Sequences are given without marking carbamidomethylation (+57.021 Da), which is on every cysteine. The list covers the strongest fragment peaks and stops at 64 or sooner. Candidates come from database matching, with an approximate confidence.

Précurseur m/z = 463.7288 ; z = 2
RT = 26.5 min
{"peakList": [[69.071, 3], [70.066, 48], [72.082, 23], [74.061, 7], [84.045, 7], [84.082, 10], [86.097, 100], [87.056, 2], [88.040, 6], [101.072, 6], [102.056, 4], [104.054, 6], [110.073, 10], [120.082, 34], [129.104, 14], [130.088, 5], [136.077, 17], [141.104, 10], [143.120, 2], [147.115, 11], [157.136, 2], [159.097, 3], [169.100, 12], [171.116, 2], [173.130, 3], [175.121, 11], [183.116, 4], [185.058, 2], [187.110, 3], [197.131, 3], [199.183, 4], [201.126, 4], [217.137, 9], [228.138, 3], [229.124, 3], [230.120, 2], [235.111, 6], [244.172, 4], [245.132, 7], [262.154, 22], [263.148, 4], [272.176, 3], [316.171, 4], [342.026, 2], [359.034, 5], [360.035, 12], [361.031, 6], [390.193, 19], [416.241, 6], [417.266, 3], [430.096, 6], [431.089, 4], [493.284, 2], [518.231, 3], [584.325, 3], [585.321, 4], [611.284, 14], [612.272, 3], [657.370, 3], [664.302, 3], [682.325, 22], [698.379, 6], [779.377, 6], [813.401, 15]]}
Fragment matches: y1 (175.121); y2 (262.154); y5 (611.284); y6 (682.325); y7 (779.377); y7^2+ (390.193); b2 (245.132); b3 (316.171); a2 (217.137); int(PAFSD) (518.231); imm(P) (70.066); imm(D) (88.040); imm(F) (120.082)
Proposed sequence: FPAFSDSR - 0.95
Formula: C42H59N11O13 | Intensity explained: 35% | Bonds covered: 5 of 7 | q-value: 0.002 | Protein match: Alpha-soluble NSF attachment protein (NAPA, P54920) | Measured neutral mass: 925.443 Da | Cleavage: one end was not made by the enzyme | Order not fixed by the main ion series: F4-D6

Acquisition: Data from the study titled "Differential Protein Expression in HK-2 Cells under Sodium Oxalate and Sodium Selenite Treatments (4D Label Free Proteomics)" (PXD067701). The specimen is from Homo sapiens. Experimental condition: strain: HK-2; material: cells. The peptides come from proteins digested with trypsin. Spectra from Q Exactive, fragmentation method HCD.